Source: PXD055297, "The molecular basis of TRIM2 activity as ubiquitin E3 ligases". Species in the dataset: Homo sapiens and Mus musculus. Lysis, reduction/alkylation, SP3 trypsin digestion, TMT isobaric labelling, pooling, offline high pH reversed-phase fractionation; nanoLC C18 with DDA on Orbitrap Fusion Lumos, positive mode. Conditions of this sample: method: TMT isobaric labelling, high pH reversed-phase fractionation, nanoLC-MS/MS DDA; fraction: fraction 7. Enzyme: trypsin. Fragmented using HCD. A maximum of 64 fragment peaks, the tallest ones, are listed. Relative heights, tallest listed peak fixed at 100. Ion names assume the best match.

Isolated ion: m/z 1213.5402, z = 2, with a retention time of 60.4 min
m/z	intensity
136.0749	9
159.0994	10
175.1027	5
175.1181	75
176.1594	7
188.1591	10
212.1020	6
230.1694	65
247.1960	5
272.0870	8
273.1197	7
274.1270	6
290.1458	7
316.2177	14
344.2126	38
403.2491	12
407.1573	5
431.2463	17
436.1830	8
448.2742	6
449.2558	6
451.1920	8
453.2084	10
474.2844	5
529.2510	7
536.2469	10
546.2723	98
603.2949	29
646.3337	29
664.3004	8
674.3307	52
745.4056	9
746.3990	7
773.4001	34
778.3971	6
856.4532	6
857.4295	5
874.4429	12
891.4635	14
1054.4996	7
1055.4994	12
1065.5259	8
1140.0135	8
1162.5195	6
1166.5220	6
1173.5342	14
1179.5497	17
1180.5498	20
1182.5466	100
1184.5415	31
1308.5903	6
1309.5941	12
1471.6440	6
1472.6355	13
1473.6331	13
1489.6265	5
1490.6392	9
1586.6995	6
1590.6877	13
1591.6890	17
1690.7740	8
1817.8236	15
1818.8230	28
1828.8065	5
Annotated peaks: 546.2723 b3 | 175.1181 y1 | 230.1694 tag ion | 674.3307 b5 | 344.2126 b1 | 773.4001 b6 | 646.3337 a5 | 603.2949 b4 | 1180.5498 b9 iso1 | 431.2463 b2 | 1179.5497 b9 | 316.2177 a1 | 874.4429 b7 | 403.2491 a2 | 453.2084 y3 | 536.2469 y4-CH4SO | 745.4056 a6 | 136.0749 imm. Y | 436.1830 y3-NH3 | 664.3004 y5-CH4SO | 1054.4996 y8-CH4SO | 273.1197 y2-NH3 | 290.1458 y2 | 529.2510 b3-NH3 | 1471.6440 b11 | 1308.5903 b10 | 1162.5195 b9-NH3 | 407.1573 int(TW(kyn)D) | 857.4295 b7-NH3
Best hit: (tmt)-NSDGAVTW(kyn)DEYNIQM(ox)YDR 0.90
Modified residues: a TMT 6/10/11-plex tag on the N-terminus, oxidation to kynurenine on W8 and oxidation on M15
Molecular formula: C100[13C]4H153N26[15N]O38S
Calculated mass: 2425.0695 Da
Mass error: -1.5 ppm
Intensity explained: 59%
Cleavages seen: 13 of 17
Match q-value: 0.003
Species: Mus musculus
Order taken from the database: W8-D9, N12-M15